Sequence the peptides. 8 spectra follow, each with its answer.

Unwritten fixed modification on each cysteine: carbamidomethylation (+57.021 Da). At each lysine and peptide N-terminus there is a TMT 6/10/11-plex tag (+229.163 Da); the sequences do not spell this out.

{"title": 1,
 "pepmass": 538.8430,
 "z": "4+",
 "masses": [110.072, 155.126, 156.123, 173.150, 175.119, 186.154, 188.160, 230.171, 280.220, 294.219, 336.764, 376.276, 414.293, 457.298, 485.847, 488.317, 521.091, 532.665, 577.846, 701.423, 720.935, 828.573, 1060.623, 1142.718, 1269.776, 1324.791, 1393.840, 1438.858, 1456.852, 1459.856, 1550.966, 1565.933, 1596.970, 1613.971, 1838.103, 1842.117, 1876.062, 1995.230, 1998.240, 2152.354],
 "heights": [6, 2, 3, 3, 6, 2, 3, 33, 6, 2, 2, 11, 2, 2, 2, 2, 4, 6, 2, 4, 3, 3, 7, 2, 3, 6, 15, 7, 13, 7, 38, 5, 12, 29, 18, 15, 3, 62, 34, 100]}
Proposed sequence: KIQGIEEYKK
Chance of being right: 90%
Explained peaks:
  2152.35 precursor
  230.17 intact tag
  376.28 y1
  1324.79 y7
  1565.93 y9
  828.57 b3
  577.85 y5^2
  294.22 b1^2

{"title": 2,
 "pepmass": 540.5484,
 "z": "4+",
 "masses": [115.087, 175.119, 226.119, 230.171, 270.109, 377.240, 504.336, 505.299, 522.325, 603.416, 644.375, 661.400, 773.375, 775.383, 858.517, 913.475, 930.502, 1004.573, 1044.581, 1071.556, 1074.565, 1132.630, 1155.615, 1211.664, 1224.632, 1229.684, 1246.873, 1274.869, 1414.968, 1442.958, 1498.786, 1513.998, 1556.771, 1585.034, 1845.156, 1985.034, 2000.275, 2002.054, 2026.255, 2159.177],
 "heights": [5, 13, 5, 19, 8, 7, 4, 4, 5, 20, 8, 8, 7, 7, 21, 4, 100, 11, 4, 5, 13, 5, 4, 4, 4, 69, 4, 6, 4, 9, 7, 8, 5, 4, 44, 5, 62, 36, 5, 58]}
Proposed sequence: FQRPGDPQSAQDKAR
Chance of being right: 99%
Explained peaks:
  930.50 b6
  1229.68 y9
  2159.18 precursor
  603.42 y3
  230.17 intact tag
  175.12 y1
  1004.57 y7
  661.40 b3
  270.11 PGD internal
  644.38 b3-NH3
  377.24 b1
  1498.79 y12
  226.12 PQ internal
  1132.63 y8
  1556.77 b12
  1211.66 y9-H2O
  1155.62 b8
  913.48 b6-NH3
  505.30 b2
  1224.63 b9-H2O

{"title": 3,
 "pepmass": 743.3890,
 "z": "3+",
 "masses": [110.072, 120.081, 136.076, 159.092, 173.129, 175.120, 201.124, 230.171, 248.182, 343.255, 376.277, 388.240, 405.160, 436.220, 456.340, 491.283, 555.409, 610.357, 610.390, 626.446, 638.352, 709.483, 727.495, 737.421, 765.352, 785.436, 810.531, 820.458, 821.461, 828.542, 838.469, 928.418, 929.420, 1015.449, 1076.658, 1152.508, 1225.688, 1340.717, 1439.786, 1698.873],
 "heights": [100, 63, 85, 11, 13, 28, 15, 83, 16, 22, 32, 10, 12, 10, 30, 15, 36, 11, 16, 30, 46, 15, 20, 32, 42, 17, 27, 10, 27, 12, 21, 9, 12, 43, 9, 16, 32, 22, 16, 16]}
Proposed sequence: LLVATTFTHSYPFCWR
Chance of being right: 99%
Explained peaks:
  110.07 immonium H
  136.08 immonium Y
  230.17 intact tag
  120.08 immonium F
  1015.45 y7
  765.35 y5
  555.41 b3
  626.45 b4
  456.34 b2
  175.12 y1
  810.53 b6-H2O
  343.26 b1
  727.50 b5
  1152.51 y8
  709.48 b5-H2O
  405.16 PFC internal
  828.54 b6
  159.09 immonium W
  1076.66 b8
  928.42 y6

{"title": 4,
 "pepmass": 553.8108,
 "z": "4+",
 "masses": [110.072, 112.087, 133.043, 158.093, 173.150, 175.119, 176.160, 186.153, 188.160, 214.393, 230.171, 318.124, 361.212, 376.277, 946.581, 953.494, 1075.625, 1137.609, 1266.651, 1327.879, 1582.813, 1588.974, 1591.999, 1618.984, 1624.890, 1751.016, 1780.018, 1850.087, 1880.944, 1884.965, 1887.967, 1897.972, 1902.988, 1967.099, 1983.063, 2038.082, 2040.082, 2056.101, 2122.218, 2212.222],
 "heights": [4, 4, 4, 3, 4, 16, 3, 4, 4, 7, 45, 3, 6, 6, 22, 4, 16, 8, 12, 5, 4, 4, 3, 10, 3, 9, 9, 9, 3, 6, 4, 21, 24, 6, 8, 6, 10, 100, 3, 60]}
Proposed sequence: MLKDEVSKCVCR
Chance of being right: 90%
Explained peaks:
  2212.22 precursor
  230.17 intact tag
  946.58 b4
  175.12 y1
  1075.63 b5
  1266.65 y8
  1618.98 b8
  1137.61 y7
  361.21 b1
  133.04 immonium C(cam)
  112.09 immonium R-NH3
  158.09 y1-NH3
  318.12 y2-NH3

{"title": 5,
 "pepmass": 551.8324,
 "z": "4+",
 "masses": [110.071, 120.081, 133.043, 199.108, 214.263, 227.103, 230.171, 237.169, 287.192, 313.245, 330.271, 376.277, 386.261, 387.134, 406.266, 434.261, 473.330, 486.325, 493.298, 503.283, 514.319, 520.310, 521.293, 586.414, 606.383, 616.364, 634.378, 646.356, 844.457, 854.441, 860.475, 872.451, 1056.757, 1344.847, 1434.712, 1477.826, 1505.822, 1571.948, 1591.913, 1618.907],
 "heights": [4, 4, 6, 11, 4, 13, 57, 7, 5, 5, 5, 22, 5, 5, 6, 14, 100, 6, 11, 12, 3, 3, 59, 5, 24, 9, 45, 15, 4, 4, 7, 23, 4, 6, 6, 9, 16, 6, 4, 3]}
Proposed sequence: GFSIPECQKLLPK
Chance of being right: 99%
Explained peaks:
  473.33 y2
  521.29 b3
  230.17 intact tag
  634.38 b4
  606.38 a4
  872.45 PECQK internal
  376.28 y1
  1505.82 b9
  646.36 CQK internal
  434.26 b2
  227.10 PE internal
  503.28 b3-H2O
  493.30 a3
  199.11 PE-CO internal
  616.36 b4-H2O
  1477.83 a9
  860.48 b6
  237.17 y2^2
  1344.85 y7
  486.33 QK internal
  133.04 immonium C(cam)
  406.27 a2
  586.41 y3
  387.13 PEC internal
  287.19 b1
  1056.76 y5
  120.08 immonium F
  1618.91 b10

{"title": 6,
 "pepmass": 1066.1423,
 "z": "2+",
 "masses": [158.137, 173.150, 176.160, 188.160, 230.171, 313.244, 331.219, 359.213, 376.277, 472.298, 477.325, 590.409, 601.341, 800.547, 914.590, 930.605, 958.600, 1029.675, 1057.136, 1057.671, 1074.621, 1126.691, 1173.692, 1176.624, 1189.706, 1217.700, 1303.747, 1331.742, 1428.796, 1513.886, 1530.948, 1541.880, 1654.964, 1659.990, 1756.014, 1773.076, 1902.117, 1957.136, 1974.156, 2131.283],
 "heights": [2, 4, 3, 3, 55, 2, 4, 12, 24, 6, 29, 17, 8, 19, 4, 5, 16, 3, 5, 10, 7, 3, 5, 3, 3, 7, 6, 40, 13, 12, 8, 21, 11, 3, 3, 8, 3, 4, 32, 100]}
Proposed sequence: ELEKVCNPIITK
Chance of being right: 99%
Explained peaks:
  2131.28 precursor
  230.17 intact tag
  1331.74 b7
  477.33 y2
  376.28 y1
  1541.88 b9
  800.55 y5
  590.41 y3
  958.60 b4
  1428.80 b8
  359.21 b1
  1513.89 a9
  1654.96 b10
  1057.67 b5
  601.34 b3
  1530.95 y9
  1773.08 y11
  1074.62 y7
  1217.70 b6
  1303.75 a7
  472.30 b2
  930.61 a4
  1173.69 y8
  1057.14 precursor-H2O^2
  914.59 y6
  331.22 a1
  1756.01 b11
  1029.68 a5
  1659.99 y10
  1189.71 a6

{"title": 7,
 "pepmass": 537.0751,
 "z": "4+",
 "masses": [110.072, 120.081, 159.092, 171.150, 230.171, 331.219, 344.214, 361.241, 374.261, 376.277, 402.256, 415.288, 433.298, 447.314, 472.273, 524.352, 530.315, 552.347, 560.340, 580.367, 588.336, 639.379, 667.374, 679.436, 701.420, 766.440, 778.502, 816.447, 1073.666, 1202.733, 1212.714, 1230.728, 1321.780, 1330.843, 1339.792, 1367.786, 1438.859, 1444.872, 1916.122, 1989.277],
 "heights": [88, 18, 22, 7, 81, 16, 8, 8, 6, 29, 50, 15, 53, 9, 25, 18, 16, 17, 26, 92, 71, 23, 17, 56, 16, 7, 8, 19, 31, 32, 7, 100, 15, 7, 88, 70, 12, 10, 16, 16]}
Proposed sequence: TAWLDGKHVVFGK
Chance of being right: 99%
Explained peaks:
  1230.73 b7
  580.37 y3
  110.07 immonium H
  1339.79 a8
  230.17 intact tag
  588.34 b3
  1367.79 b8
  679.44 y4
  433.30 y2
  402.26 b2
  1202.73 a7
  376.28 y1
  560.34 a3
  159.09 immonium W
  816.45 b5
  120.08 immonium F
  552.35 GKH internal
  667.37 DGKH internal
  331.22 b1
  530.32 DGK internal
  701.42 b4
  415.29 y2-H2O
  1444.87 y9
  778.50 y5
  1212.71 b7-H2O
  374.26 a2

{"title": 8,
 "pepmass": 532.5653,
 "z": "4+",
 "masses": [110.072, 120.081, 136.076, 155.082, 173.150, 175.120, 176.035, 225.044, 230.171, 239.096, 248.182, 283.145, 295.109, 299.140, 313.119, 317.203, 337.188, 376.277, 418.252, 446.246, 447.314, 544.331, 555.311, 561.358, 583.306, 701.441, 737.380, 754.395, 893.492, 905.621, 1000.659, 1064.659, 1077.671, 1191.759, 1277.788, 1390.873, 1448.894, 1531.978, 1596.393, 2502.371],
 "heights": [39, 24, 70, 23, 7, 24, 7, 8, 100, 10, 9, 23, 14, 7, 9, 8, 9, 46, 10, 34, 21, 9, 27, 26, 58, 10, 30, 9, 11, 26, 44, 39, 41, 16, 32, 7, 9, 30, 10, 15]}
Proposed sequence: SEHPGLSIGDTAKK
Chance of being right: 98%
Explained peaks:
  230.17 intact tag
  583.31 b3
  376.28 y1
  1077.67 y6
  110.07 immonium H
  446.25 b2
  1277.79 y8
  737.38 b5
  555.31 a3
  905.62 y4
  155.08 PG internal
  418.25 a2
  317.20 b1
  1390.87 y9

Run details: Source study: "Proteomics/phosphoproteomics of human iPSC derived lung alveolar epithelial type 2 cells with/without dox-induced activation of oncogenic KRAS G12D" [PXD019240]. Organism of origin: Homo sapiens. The peptides result from digestion with trypsin. Source instrument: Q Exactive HF-X. Charge deconvolution was applied to those fragments whose charge was readable.